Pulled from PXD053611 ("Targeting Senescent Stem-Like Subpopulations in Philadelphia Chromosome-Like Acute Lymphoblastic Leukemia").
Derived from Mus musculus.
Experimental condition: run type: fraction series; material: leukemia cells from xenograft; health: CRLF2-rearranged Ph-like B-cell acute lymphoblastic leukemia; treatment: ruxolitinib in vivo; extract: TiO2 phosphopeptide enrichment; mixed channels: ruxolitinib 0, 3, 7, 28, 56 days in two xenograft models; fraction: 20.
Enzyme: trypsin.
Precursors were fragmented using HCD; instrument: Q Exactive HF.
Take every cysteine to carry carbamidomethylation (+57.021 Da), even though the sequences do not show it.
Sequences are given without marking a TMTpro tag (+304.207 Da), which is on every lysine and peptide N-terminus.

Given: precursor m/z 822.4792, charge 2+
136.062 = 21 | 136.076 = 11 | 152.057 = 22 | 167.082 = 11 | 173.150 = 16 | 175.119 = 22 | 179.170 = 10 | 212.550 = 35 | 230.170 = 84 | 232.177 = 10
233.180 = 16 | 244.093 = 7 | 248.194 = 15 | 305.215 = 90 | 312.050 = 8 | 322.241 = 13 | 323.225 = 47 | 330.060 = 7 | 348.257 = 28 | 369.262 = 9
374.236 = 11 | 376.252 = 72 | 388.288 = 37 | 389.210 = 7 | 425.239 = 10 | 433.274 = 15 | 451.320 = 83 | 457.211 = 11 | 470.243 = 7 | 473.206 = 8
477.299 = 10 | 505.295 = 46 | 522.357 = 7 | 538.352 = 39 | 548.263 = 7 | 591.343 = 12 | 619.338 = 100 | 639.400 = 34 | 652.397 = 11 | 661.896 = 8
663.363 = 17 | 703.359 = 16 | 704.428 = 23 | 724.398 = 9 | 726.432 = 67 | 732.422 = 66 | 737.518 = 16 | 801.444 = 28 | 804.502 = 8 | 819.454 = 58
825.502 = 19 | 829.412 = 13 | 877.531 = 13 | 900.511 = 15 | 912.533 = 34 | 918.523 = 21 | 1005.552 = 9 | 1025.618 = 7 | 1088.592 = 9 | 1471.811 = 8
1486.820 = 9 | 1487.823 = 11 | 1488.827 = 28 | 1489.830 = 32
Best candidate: AENISVSTSK
Match confidence: 0.99
PTMs: only the fixed ones; Chemical formula: C58[13C]14H124N14[15N]4O24; Theoretical neutral mass: 1642.9387 Da; Error: +3.1 ppm; Cleavages seen: 9 of 9; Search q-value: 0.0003; Protein: PHD finger protein 3 (Phf3, B2RQG2); Residues the ladder does not order: none
Labelled peaks: 244.09 (internal EN), 305.22 (intact tag), 348.26 (a1), 376.25 (b1), 451.32 (y1), 477.30 (a2), 505.30 (b2), 538.35 (y2), 591.34 (a3), 619.34 (b3), 639.40 (y3), 704.43 (a4), 726.43 (y4), 732.42 (b4), 801.44 (b5-H2O), 819.45 (b5), 825.50 (y5), 900.51 (b6-H2O), 912.53 (y6), 918.52 (b6), 1005.55 (b7), 1025.62 (y7), 1088.59 (b8-H2O)